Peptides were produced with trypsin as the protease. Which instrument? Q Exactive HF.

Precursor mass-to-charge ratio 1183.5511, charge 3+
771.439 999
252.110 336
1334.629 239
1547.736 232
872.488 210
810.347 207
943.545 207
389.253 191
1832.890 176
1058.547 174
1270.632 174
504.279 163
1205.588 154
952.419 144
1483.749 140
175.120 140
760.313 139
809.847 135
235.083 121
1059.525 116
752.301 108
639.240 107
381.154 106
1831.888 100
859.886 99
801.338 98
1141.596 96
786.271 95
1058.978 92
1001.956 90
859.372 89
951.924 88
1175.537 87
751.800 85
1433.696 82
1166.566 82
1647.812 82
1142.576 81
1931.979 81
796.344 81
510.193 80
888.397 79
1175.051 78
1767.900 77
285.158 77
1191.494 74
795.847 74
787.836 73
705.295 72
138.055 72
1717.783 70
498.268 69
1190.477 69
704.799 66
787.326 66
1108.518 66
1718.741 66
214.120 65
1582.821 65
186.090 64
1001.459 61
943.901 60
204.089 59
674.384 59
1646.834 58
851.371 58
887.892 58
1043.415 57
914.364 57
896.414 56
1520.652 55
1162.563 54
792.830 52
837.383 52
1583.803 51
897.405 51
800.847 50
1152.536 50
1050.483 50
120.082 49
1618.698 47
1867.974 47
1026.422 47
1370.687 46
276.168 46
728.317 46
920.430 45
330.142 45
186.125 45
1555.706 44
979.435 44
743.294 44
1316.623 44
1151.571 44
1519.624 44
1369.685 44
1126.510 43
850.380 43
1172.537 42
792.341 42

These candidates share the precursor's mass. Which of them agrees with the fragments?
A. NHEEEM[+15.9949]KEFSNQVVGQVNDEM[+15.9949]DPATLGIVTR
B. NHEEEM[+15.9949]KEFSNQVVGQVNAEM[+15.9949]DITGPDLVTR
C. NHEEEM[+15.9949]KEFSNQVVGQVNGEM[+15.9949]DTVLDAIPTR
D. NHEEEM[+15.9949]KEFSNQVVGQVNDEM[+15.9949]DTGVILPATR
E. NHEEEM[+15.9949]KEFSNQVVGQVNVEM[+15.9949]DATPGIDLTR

Candidate E. Counting the matched b and y ions gives 23 for A, 23 for B, 23 for C, 23 for D and 31 for E.

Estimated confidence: secure
Fragment assignments:
ion	m/z
y7	771.439
b2	252.110
y12	1334.629
y14	1547.736
y8	872.488
b13++ iso1	810.347
y3	389.253
y17 iso1	1832.890
y10	1058.547
y12-CH4SO	1270.632
y4	504.279
y11	1205.588
b16++ iso1	952.419
y14-CH4SO	1483.749
y1	175.120
b12++	760.313
b13++	809.847
b2-NH3	235.083
b12-NH3++ iso1	752.301
b5	639.240
b3	381.154
y17	1831.888
b13-NH3++	801.338
y11-CH4SO	1141.596
b6	786.271
b17++ iso1	1001.956
b14++	859.372
b16++	951.924
b12-NH3++	751.800
y13	1433.696
b4	510.193
b15++ iso1	888.397
y17-CH4SO	1767.900
int(VGQ)	285.158
b9	1190.477
int(VN)	214.120
y15-CH4SO	1582.821
int(GQ)	186.090
b17++	1001.459
y6	674.384
y15	1646.834
b15++	887.892
b8	1043.415
b7	914.364
b13-H2O++	800.847
imm(F)	120.082
b13	1618.698
y2	276.168
int(SNQ)	330.142
y3-H2O++	186.125
y12-H2O	1316.623
b12	1519.624
b14-H2O++	850.380
b20++	1172.537